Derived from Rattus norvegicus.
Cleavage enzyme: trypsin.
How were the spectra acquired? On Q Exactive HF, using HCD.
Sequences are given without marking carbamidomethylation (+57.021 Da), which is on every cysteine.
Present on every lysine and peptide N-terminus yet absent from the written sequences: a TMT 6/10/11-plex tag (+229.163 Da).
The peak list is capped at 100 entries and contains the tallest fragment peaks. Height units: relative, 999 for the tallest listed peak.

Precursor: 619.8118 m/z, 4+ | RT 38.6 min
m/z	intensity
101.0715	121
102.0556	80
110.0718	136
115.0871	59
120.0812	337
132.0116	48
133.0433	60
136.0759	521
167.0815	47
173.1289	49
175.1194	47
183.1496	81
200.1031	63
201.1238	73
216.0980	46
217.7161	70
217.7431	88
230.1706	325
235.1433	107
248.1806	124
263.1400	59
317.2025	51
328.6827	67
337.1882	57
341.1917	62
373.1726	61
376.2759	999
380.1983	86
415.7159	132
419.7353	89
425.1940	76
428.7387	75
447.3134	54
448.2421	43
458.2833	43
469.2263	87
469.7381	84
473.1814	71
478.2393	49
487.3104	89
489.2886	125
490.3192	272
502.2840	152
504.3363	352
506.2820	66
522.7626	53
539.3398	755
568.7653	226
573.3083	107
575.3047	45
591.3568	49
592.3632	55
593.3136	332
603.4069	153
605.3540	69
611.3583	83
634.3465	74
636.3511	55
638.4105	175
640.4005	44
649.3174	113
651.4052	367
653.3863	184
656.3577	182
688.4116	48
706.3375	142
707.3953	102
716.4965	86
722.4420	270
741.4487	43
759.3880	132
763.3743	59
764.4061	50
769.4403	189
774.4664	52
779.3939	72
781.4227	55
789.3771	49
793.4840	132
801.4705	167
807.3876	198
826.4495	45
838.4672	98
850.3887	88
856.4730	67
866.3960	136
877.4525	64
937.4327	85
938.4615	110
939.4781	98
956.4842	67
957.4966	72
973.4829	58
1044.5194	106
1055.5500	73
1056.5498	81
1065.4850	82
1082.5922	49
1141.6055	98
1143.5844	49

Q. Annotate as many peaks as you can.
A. y1 +K (376.2759); y2 +Y (539.3398); y3 +N (653.3863); y5++ +NQ (448.2421); b1 +S (317.2025); b3 +TA (489.2886); b4 +C (649.3174); b5 +G (706.3375); b6 +T (807.3876); y3-NH3 (636.3511); b6-H2O (789.3771); a6 (779.3939); immonium Q (101.0715); immonium E (102.0556); immonium F (120.0812); immonium C(cam) (133.0433); immonium Y (136.0759); whole tag (230.1706)

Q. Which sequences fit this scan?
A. STACGTPLSNFESNQNYK
Assignment confidence: 99%

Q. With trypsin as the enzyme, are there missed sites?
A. The peptide contains none.

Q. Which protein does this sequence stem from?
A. Isoleucine--tRNA ligase, cytoplasmic (Iars1, F1LS86), residues 182 to 199.

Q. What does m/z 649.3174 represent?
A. The ion b4 gives the peak at m/z 649.3174; it corresponds to the first 4 residues (STAC), charge 1+.

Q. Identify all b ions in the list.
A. b1, b3, b4, b5 and b6.